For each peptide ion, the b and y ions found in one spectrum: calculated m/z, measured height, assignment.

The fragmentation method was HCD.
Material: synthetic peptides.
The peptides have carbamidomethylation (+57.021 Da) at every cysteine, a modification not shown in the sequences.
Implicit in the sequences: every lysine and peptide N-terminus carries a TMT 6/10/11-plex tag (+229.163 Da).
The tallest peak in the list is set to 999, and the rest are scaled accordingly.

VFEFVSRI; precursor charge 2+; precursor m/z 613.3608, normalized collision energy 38
132.102 70 y1
288.203 50 y2
329.239 639 b1
375.235 90 y3
474.303 60 y4
476.307 200 b2
547.813 470 b7^2
605.350 999 b3
621.372 320 y5
750.414 90 y6
752.418 919 b4
851.486 370 b5
897.483 490 y7
938.518 210 b6

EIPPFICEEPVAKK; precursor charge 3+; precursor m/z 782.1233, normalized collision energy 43
359.213 999 b1
367.270 10 y2^2
376.276 150 y1
402.789 40 y3^2
452.323 10 y4^2
472.297 629 b2
500.850 160 y5^2
565.371 20 y6^2
569.350 60 b3
709.908 20 y8^2
733.534 50 y2
766.450 20 y9^2
804.571 70 y3
813.471 120 b5
888.510 20 y11^2
903.639 20 y4
926.555 30 b6
937.036 30 y12^2
1000.692 110 y5
1129.734 20 y6
1418.808 20 y8

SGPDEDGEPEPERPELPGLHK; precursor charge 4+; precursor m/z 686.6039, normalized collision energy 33
257.171 659 y2^2
313.713 50 y3^2
317.202 40 b1
374.224 130 b2
376.276 410 y1
390.750 380 y5^2
447.292 110 y6^2
501.294 140 y11^3
513.335 380 y2
576.660 669 y13^3
586.303 380 b4
638.390 40 y9^2
638.681 70 y15^3
683.440 110 y4
715.346 180 b5
751.438 649 y11^2
780.493 140 y5
812.868 50 b13^2
815.959 120 y12^2
830.373 340 b6
864.486 999 y13^2
887.394 360 b7
925.916 130 b15^2
957.518 50 y15^2
982.458 140 b16^2
1016.437 509 b8
1059.495 150 b18^2
1116.037 110 b19^2
1242.532 40 b10

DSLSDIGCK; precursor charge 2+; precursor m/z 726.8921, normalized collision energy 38
345.197 789 b1
376.276 430 y1
432.229 470 b2
536.306 180 y2
545.313 270 b3
593.328 549 y3
632.345 130 b4
706.412 619 y4
747.372 999 b5
821.439 110 y5
860.456 150 b6
908.471 180 y6
917.478 80 b7
1021.555 60 y7
1077.508 50 b8
1108.587 130 y8

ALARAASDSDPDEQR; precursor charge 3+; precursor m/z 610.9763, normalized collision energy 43
175.119 699 y1
301.207 270 b1
303.178 999 y2
321.218 240 b4^2
322.654 60 y5^2
356.737 30 b5^2
392.256 40 b6^2
414.291 290 b2
432.220 729 y3
435.772 40 b7^2
485.328 180 b3
493.285 529 b8^2
536.801 70 b9^2
547.247 60 y4
594.315 729 b10^2
642.841 20 b11^2
644.300 989 y5
700.354 120 b12^2
759.327 10 y6
764.876 10 b13^2
846.359 50 y7
985.563 10 b8
1048.418 20 y9
1187.622 20 b10
1190.492 10 y11

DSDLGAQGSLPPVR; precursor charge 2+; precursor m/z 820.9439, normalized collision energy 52
175.119 490 y1
274.187 20 y2
345.197 350 b1
371.240 90 y3
432.229 140 b2
468.293 200 y4
547.256 999 b3
581.377 20 y5
660.340 170 b4
717.362 470 b5
788.399 120 b6
916.457 40 b7
973.479 30 b8
1094.632 20 y11

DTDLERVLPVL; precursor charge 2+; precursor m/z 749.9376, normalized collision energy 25
328.223 559 y3
345.197 290 b1
446.245 80 b2
480.253 170 b6^2
529.788 120 b7^2
561.272 829 b3
586.330 999 b8^2
634.856 130 b9^2
674.356 100 b4
684.390 899 b10^2
696.477 190 y6
803.398 110 b5
938.603 739 y8
1154.678 250 y10
1171.652 240 b8

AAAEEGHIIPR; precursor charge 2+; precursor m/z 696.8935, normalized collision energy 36
175.119 230 y1
272.172 579 y2
301.207 210 b1
372.244 250 b2
448.227 999 b7^2
504.769 320 b8^2
561.311 200 b9^2
572.324 230 b4
692.420 300 y6
701.367 110 b5
758.388 290 b6
821.463 120 y7
895.447 340 b7
950.505 110 y8
1008.531 110 b8
1021.543 120 y9
1092.580 310 y10
1121.615 70 b9